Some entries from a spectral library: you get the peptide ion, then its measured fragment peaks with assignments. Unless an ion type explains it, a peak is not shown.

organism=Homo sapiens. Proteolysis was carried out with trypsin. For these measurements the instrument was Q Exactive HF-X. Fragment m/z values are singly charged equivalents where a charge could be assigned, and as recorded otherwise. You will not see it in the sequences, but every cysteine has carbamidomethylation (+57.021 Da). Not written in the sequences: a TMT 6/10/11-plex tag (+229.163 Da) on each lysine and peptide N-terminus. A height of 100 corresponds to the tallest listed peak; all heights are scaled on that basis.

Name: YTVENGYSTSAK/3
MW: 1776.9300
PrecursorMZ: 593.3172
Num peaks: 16
102.0552 9 E immonium
136.0761 100 Y immonium
230.1709 63 intact tag
376.2767 52 y1
393.2339 17 b1
447.3141 38 y2
494.2825 26 b2
534.3463 38 y3
565.3566 6 a3
575.3407 5 b3-H2O
635.3945 13 y4
694.3982 5 a4
722.3937 22 b4
722.4284 10 y5
836.4373 7 b5
893.4591 16 b6
Est. probability: 99%